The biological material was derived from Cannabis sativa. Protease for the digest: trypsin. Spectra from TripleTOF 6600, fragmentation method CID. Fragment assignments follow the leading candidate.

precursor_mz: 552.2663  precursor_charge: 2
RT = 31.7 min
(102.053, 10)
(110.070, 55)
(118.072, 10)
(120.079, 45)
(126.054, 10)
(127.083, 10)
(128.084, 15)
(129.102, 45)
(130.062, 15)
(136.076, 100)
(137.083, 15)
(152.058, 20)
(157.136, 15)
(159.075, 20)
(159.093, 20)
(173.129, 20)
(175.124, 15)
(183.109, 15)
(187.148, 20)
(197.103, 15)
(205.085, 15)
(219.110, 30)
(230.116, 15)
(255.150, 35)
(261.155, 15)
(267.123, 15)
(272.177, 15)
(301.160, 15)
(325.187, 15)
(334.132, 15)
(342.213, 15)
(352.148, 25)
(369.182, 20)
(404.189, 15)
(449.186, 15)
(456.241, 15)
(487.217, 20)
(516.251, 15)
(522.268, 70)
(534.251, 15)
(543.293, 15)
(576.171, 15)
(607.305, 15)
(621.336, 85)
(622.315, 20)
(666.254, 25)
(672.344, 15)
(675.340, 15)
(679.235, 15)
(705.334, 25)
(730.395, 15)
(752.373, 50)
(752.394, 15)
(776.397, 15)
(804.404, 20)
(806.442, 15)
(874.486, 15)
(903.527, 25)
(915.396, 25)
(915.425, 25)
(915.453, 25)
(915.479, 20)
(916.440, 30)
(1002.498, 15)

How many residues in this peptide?
10 amino acid residues.

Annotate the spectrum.
imm F 120.08, y1-H2O 129.10, imm Y 136.08, y2 261.16, b3 352.15, y5 522.27, y6 621.34, y7 752.37, y8 915.45

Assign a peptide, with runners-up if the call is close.
TSYMVGFGNK [0.99]

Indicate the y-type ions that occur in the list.
y2, y5, y6, y7 and y8.

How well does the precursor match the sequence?
Expected m/z 552.2631; deviation +5.7 ppm.